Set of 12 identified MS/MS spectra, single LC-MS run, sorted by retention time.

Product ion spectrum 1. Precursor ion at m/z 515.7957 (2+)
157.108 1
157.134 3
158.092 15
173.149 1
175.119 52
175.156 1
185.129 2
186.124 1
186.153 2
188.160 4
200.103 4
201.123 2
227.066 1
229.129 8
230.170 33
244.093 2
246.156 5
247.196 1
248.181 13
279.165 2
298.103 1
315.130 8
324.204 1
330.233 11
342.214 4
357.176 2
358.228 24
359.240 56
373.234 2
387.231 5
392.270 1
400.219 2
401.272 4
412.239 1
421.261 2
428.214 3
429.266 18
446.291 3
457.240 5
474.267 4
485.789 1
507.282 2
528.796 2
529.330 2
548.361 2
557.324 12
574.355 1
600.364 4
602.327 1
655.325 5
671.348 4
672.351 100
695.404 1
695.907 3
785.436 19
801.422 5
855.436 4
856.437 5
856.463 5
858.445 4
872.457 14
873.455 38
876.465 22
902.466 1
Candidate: [TMT6plex]-QAQDLAR
How sure: secure
PTMs: a TMT 6/10/11-plex tag on the N-terminus | Share of listed intensity explained: 71%
Ion assignments: y1-H2O 157.108 | int. LA-CO 157.134 | y1-NH3 158.092 | y1 175.119 | int. LA 185.129 | int. AQ 200.103 | y2-NH3 229.129 | tag ion 230.170 | int. QD 244.093 | y2 246.156 | int. AQD 315.130 | a1 330.233 | y3-NH3 342.214 | int. QDL 357.176 | b1 358.228 | y3 359.240 | a2 401.272 | b2-NH3 412.239 | int. AQDL 428.214 | b2 429.266 | y4-NH3 457.240 | y4 474.267 | parent-NH3++ 507.282 | a3 529.330 | b3 557.324 | y5 602.327 | b4-NH3 655.325 | b4 672.351 | b5 785.436

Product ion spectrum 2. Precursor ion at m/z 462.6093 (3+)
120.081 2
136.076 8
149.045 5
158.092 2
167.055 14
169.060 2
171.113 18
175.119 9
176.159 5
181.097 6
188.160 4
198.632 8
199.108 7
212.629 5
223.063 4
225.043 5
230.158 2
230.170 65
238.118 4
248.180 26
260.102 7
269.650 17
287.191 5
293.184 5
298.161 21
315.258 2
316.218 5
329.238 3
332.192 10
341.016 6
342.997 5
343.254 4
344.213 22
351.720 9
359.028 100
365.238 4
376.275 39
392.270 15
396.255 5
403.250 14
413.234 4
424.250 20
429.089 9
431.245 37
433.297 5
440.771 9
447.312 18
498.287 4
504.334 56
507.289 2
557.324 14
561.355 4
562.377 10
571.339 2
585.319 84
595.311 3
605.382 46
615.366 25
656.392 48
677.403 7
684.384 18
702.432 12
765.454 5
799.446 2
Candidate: [TMT6plex]-NSPGVPTGAK[TMT6plex]
How sure: secure
PTMs: a TMT 6/10/11-plex tag on the N-terminus and a TMT 6/10/11-plex tag on K10 | Share of listed intensity explained: 52%
Ion assignments: tag ion 230.170 | a1 316.218 | b1 344.213 | y5++ 351.720 | y1 376.275 | a2 403.250 | b2-H2O 413.234 | b2 431.245 | y2 447.312 | y3 504.334 | a4 557.324 | b4 585.319 | y4 605.382 | a5 656.392 | b5 684.384 | y5 702.432

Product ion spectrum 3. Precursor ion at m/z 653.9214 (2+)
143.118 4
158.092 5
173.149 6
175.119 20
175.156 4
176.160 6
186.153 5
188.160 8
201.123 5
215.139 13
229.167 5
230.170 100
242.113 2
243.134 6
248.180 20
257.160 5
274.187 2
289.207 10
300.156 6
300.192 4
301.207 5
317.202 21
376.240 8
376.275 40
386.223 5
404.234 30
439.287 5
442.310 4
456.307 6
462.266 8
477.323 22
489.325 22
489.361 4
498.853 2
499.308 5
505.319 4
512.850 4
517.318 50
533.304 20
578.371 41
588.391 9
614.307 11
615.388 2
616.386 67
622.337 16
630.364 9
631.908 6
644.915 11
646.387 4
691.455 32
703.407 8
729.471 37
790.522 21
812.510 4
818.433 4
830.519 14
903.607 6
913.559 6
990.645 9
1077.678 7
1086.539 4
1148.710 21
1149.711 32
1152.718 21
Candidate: [TMT6plex]-SSLVITTK[TMT6plex]
How sure: secure
PTMs: a TMT 6/10/11-plex tag on the N-terminus and a TMT 6/10/11-plex tag on K8 | Share of listed intensity explained: 66%
Ion assignments: int. SL 201.123 | int. IT 215.139 | tag ion 230.170 | a1 289.207 | int. SLV 300.192 | b1 317.202 | a2 376.240 | y1 376.275 | b2-H2O 386.223 | b2 404.234 | y2 477.323 | a3 489.325 | b3-H2O 499.308 | b3 517.318 | y3 578.371 | a4 588.391 | b4 616.386 | parent-H2O++ 644.915 | y4 691.455 | b5 729.471 | y5 790.522 | b6-H2O 812.510 | b6 830.519 | y6 903.607 | b7-H2O 913.559 | y7 990.645

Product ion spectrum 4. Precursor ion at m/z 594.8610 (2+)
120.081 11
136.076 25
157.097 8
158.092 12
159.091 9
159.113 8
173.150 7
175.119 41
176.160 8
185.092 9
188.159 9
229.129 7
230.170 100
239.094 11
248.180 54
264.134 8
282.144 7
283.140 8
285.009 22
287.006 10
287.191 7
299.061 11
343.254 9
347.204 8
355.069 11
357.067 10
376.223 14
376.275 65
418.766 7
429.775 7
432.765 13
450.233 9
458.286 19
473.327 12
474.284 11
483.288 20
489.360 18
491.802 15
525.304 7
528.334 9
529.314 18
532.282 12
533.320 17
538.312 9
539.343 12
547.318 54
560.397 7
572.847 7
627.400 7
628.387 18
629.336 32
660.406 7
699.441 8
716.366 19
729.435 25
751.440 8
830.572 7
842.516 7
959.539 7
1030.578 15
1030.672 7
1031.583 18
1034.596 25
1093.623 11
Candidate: [TMT6plex]-GLEVTITAR
How sure: probable
PTMs: a TMT 6/10/11-plex tag on the N-terminus | Share of listed intensity explained: 25%
Ion assignments: y1-NH3 158.092 | y1 175.119 | y2-NH3 229.129 | tag ion 230.170 | b1 287.191 | y3 347.204 | b3 529.314 | b4 628.387 | y6 660.406 | b5 729.435 | b6 842.516

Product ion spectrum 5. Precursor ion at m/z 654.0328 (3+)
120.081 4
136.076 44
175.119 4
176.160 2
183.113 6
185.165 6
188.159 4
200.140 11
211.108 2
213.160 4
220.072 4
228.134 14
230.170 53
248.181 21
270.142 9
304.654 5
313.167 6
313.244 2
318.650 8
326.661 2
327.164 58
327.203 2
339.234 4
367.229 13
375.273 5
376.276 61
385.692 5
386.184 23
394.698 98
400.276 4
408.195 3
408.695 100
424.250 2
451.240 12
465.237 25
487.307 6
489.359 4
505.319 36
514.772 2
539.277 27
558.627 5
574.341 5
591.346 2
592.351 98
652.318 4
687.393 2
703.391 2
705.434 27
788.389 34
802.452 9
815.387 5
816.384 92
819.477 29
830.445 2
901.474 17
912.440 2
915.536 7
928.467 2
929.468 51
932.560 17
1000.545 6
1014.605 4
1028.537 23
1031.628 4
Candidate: [TMT6plex]-HGDNYLVLNLSEK[TMT6plex]
How sure: secure
PTMs: a TMT 6/10/11-plex tag on the N-terminus and a TMT 6/10/11-plex tag on K13 | Share of listed intensity explained: 79%
Ion assignments: immonium Y 136.076 | int. LV-CO 185.165 | int. LN-CO 200.140 | int. LV 213.160 | int. LN 228.134 | tag ion 230.170 | b3++ 270.142 | b4-NH3++ 318.650 | b4++ 327.164 | int. VLN 327.203 | a1 339.234 | b1 367.229 | y1 376.276 | b5++ 408.695 | b2 424.250 | b6++ 465.237 | y2-H2O 487.307 | y2 505.319 | b7++ 514.772 | b3 539.277 | y3-H2O 574.341 | y3 592.351 | y4 705.434 | a5 788.389 | y5-NH3 802.452 | b5 816.384 | y5 819.477 | a6 901.474 | b6-NH3 912.440 | y6-NH3 915.536 | b6 929.468 | y6 932.560 | a7 1000.545 | y7-NH3 1014.605 | b7 1028.537 | y7 1031.628

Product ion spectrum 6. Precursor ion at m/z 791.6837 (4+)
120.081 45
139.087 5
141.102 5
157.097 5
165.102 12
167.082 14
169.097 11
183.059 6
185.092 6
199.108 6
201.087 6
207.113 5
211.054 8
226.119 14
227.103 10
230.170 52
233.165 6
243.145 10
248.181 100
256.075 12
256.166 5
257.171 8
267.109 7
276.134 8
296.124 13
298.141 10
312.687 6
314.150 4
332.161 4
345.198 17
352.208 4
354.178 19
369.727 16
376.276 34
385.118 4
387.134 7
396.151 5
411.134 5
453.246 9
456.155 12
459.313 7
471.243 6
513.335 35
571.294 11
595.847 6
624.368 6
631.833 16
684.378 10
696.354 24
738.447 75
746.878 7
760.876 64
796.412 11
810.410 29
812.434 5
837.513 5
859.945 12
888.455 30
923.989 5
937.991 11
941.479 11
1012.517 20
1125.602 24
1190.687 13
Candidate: [TMT6plex]-DPEIQEALHEEVVGVVPAGQVPQHK[TMT6plex]
How sure: secure
PTMs: a TMT 6/10/11-plex tag on the N-terminus and a TMT 6/10/11-plex tag on K25 | Share of listed intensity explained: 66%
Ion assignments: int. PA-CO 141.102 | int. VG 157.097 | int. PA 169.097 | int. PE-CO 199.108 | int. EA 201.087 | int. PQ 226.119 | int. PE 227.103 | tag ion 230.170 | int. VVG 256.166 | y2++ 257.171 | int. HE 267.109 | y3-NH3++ 312.687 | b1 345.198 | int. PAGQ 354.178 | y4++ 369.727 | y1 376.276 | int. HEE 396.151 | int. QVPQ 453.246 | y2 513.335 | b3 571.294 | y9++ 595.847 | y3-NH3 624.368 | b9++ 631.833 | b4 684.378 | b10++ 696.354 | y4 738.447 | b11++ 760.876 | b12++ 810.410 | b5 812.434 | y5 837.513 | b13++ 859.945 | b14++ 888.455 | b15++ 937.991 | b6 941.479 | b7 1012.517 | b8 1125.602 | y9 1190.687

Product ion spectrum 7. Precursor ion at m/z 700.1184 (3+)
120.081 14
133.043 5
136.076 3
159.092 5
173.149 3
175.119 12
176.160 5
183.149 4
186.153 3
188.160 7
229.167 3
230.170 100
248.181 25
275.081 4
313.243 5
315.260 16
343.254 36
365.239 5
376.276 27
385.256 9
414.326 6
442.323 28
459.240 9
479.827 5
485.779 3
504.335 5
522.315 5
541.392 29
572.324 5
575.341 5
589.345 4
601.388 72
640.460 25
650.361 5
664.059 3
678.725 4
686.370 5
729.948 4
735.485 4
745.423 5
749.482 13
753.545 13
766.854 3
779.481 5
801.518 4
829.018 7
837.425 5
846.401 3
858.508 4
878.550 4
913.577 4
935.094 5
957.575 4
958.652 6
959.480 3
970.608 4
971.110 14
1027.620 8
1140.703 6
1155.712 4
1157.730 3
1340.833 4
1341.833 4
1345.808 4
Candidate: [TMT6plex]-LVVVLC[Carbamidomethyl]NLK[TMT6plex]PQK[TMT6plex]
How sure: secure
PTMs: a TMT 6/10/11-plex tag on the N-terminus, carbamidomethylation on C6, a TMT 6/10/11-plex tag on K9 and a TMT 6/10/11-plex tag on K12 | Share of listed intensity explained: 67%
Ion assignments: immonium C(cam) 133.043 | tag ion 230.170 | int. C[Carbamidomethyl]N 275.081 | a1 315.260 | b1 343.254 | y1 376.276 | a2 414.326 | b2 442.323 | y4++ 479.827 | y2 504.335 | b3 541.392 | y3 601.388 | b4 640.460 | y8++ 729.948 | int. C[Carbamidomethyl]NLK[TMT6plex] 745.423 | b9++ 749.482 | b5 753.545 | y9++ 779.481 | y10++ 829.018 | y11++ 878.550 | b6 913.577 | y4 958.652 | b7 1027.620 | b8 1140.703 | y7 1345.808
Another precursor seems to contribute: [TMT6plex]-DNINC[Carbamidomethyl]LFQHC[Carbamidomethyl]IQALGEEHPIR [z=4] - y1 175.119 | y3 385.256 | b2 459.240 | y4 522.315 | b3 572.324 | b4 686.370 | y7 837.425 | b5 846.401 | b6 959.480

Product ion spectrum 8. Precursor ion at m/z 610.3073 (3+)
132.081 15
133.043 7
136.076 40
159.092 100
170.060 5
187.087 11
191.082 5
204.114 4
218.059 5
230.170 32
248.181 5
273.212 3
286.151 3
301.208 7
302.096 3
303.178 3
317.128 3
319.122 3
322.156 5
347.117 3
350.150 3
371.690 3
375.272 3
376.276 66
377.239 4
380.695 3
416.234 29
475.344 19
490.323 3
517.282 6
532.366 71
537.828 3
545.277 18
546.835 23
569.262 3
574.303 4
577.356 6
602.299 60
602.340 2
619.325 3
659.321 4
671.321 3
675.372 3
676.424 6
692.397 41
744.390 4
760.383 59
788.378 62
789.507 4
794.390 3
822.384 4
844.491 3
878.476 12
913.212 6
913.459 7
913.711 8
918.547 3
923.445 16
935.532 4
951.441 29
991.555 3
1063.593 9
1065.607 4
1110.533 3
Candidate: [TMT6plex]-ADEGWYWC[Carbamidomethyl]GVK[TMT6plex]
How sure: secure
PTMs: a TMT 6/10/11-plex tag on the N-terminus, carbamidomethylation on C8 and a TMT 6/10/11-plex tag on K11 | Share of listed intensity explained: 79%
Ion assignments: immonium C(cam) 133.043 | immonium Y 136.076 | immonium W 159.092 | int. C[Carbamidomethyl]G 218.059 | tag ion 230.170 | a1 273.212 | b1 301.208 | int. DEG 302.096 | int. C[Carbamidomethyl]GV 317.128 | int. WC[Carbamidomethyl]-CO 319.122 | int. WY-CO 322.156 | int. WC[Carbamidomethyl] 347.117 | int. WY 350.150 | y1 376.276 | b2 416.234 | y2 475.344 | a3 517.282 | y3 532.366 | b3 545.277 | a4 574.303 | b4 602.299 | y4-NH3 675.372 | y4 692.397 | a5 760.383 | b5 788.378 | y5 878.476 | a6 923.445 | b6 951.441

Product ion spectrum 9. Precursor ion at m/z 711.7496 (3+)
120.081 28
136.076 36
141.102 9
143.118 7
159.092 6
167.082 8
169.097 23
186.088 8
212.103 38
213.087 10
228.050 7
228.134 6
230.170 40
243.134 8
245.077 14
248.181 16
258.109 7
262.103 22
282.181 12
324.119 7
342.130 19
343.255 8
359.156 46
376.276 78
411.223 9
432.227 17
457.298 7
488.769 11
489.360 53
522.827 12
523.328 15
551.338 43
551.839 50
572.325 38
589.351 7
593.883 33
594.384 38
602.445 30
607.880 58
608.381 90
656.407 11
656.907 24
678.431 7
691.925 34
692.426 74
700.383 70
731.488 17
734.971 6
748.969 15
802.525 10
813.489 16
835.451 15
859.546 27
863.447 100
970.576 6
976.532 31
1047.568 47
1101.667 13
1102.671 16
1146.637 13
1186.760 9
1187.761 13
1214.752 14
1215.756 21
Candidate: [TMT6plex]-INDQYIAVQGAELIK[TMT6plex]
How sure: secure
PTMs: a TMT 6/10/11-plex tag on the N-terminus and a TMT 6/10/11-plex tag on K15 | Share of listed intensity explained: 40%
Ion assignments: immonium Y 136.076 | tag ion 230.170 | int. GAE 258.109 | b1 343.255 | y1 376.276 | b2 457.298 | y2 489.360 | b3 572.325 | y3 602.445 | b4 700.383 | y4 731.488 | y5 802.525 | a5 835.451 | y6 859.546 | b5 863.447 | y7-NH3 970.576 | b6 976.532 | b7 1047.568 | b8 1146.637

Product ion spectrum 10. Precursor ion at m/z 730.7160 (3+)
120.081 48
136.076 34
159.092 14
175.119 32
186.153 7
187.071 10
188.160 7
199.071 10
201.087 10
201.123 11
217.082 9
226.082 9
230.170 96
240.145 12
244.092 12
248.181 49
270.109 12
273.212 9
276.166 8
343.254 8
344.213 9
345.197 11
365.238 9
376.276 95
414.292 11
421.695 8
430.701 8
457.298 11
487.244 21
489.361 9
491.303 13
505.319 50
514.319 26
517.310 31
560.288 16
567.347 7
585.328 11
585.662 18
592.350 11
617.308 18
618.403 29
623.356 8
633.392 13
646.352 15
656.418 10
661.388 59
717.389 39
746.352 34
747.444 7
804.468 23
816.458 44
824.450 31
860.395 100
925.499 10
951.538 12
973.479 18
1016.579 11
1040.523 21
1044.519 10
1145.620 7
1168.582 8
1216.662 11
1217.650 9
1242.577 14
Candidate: [TMT6plex]-NLGFYTDQAFGELEK[TMT6plex]
How sure: probable
PTMs: a TMT 6/10/11-plex tag on the N-terminus and a TMT 6/10/11-plex tag on K15 | Share of listed intensity explained: 43%
Ion assignments: immonium F 120.081 | immonium Y 136.076 | tag ion 230.170 | b1 344.213 | y1 376.276 | b2 457.298 | y2 505.319 | b3 514.319 | y3 618.403 | a4 633.392 | b4 661.388 | y4 747.444 | y5 804.468 | b5 824.450 | b6 925.499 | y6 951.538 | b7 1040.523 | b8 1168.582
Another precursor seems to contribute: [TMT6plex]-DTNGENIAESLVAEGLATR [z=3] - y1 175.119 | y2 276.166 | y5 517.310 | b3 560.288 | b4 617.308 | y6 646.352 | y7 717.389 | b5 746.352 | y8 816.458 | b6 860.395 | b7 973.479 | y10 1016.579 | b8 1044.519 | y11 1145.620 | y12 1216.662

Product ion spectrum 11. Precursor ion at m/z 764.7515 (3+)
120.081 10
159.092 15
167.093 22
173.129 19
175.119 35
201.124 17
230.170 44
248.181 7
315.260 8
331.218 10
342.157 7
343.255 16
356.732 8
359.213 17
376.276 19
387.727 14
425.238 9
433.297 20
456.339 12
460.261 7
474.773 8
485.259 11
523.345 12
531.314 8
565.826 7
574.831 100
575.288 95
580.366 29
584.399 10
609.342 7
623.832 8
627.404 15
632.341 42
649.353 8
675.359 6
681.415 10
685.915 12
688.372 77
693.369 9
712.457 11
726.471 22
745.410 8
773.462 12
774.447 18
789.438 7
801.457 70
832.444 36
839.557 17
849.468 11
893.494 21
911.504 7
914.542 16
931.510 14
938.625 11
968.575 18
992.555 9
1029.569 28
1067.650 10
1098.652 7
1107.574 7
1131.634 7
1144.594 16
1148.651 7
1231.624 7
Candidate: [TMT6plex]-ETDLLLDDSLVSIFGNRR
How sure: secure
PTMs: a TMT 6/10/11-plex tag on the N-terminus | Share of listed intensity explained: 64%
Ion assignments: immonium F 120.081 | int. SL-CO 173.129 | y1 175.119 | int. SL 201.124 | tag ion 230.170 | y2 331.218 | b1 359.213 | y7++ 425.238 | b2 460.261 | y8++ 474.773 | y4-NH3 485.259 | y9++ 531.314 | y10-H2O++ 565.826 | y10++ 574.831 | b3 575.288 | y11-NH3++ 623.832 | y11++ 632.341 | y5 649.353 | b4 688.372 | y6-NH3 745.410 | a5 773.462 | b5 801.457 | y7-NH3 832.444 | y7 849.468 | b6 914.542 | y8-NH3 931.510 | b7 1029.569 | y10-NH3 1131.634 | b8 1144.594 | y10 1148.651 | b9 1231.624

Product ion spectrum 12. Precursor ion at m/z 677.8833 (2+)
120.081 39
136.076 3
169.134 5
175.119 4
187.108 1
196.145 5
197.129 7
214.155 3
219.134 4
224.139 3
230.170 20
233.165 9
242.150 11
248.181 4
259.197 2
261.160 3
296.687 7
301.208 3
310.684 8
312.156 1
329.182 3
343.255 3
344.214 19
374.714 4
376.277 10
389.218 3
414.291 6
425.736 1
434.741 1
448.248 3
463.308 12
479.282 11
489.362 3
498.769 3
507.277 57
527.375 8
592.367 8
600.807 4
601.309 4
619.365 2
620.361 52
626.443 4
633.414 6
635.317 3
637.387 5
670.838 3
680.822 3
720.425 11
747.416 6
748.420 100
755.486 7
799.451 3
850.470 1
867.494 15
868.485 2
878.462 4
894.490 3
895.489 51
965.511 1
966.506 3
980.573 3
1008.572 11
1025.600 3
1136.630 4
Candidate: [TMT6plex]-NYIQFLQIS
How sure: secure
PTMs: a TMT 6/10/11-plex tag on the N-terminus | Share of listed intensity explained: 73%
Ion assignments: immonium F 120.081 | immonium Y 136.076 | int. IQ-CO 214.155 | y2 219.134 | tag ion 230.170 | int. FL-CO 233.165 | int. IQ 242.150 | int. FL 261.160 | y3-H2O 329.182 | b1 344.214 | int. IQF 389.218 | a2 479.282 | b2 507.277 | a3 592.367 | b3 620.361 | a4 720.425 | b4 748.420 | a5 867.494 | b5-NH3 878.462 | b5 895.489 | a6 980.573 | b6 1008.572 | b7 1136.630

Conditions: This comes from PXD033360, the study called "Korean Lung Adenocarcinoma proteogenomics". Sample origin: Homo sapiens. Sample details: material: lung tissue; clinical group: never-smoker lung adenocarcinoma without EGFR or ALK alteration; extract: tryptic peptides, high-pH reversed-phase fraction, global proteome; fraction: 20. The protease here was trypsin. Mass spectrometer Q Exactive, fragmentation HCD.